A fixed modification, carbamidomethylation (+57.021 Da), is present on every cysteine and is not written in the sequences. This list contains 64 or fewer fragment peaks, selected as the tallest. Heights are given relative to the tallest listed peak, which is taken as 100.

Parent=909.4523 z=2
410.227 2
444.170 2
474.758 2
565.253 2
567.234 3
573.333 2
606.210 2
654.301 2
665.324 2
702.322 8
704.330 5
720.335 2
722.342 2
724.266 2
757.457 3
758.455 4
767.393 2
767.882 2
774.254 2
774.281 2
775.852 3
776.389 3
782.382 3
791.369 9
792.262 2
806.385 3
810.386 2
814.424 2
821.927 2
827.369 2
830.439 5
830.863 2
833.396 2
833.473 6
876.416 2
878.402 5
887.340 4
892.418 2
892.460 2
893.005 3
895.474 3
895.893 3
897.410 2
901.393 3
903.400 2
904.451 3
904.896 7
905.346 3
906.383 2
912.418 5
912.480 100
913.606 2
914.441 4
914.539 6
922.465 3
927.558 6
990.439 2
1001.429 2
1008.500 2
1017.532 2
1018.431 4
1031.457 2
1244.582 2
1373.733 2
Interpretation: AVNCTDTEGIALNQLAK (confidence 0.85); else another sequence or form (confidence 0.15)
Modified residues: only the fixed ones | Mass error: -4.9 ppm | Cleavages seen: 5 of 16 | Stretches of unproven order: A1-N3, T5-E8, G9-I10, A11-L12, N13-K17
Identified fragments: 573.333 (y5+); 757.457 (y7+); 767.393 (y14++); 927.558 (y9+); 1373.733 (y13+)

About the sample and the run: The analysed material came from Arabidopsis thaliana. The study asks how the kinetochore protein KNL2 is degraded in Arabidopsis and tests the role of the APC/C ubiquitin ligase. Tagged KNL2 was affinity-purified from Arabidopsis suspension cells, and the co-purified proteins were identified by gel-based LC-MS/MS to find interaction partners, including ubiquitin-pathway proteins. Experimental condition: extract: IgG bead affinity purification, in-gel tryptic digest. Protease used: trypsin. Spectrometer: maXis.